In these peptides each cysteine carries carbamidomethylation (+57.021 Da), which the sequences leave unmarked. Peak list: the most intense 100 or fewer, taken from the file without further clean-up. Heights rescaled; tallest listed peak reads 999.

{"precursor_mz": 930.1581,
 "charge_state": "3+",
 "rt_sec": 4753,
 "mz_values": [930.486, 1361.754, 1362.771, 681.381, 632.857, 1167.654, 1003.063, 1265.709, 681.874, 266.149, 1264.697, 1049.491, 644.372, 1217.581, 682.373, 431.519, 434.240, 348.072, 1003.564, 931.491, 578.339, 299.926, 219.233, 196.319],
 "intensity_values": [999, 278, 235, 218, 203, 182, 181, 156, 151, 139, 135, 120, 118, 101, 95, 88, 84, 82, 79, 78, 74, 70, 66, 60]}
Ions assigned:
| m/z | ion |
|---|---|
| 1167.654 | y11 |
| 1264.697 | y12 +P |
| 632.857 | y12++ |
| 1361.754 | y13 +P |
| 681.381 | y13++ |
| 1003.063 | y20++ |
| 1049.491 | b10 |
| 1217.581 | b12 +PA |
| 266.149 | internal-PPA |
| 434.240 | internal-PPAPA |
| 1003.564 | y20++ iso1 |
| 1265.709 | y12 iso1 |
Sequences that fit:
* EPPPAYEPPAPAPLPPPSAPSLQPSRK (60%)
Measured neutral mass: 2787.452 Da

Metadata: Species of origin: Homo sapiens. Sample conditions: material: retinal pigment epithelium, organelle-enriched fraction; clinical group: no AMD (Minnesota Grading System stage 1). The digest was prepared with trypsin. Instrument = Orbitrap Fusion Lumos.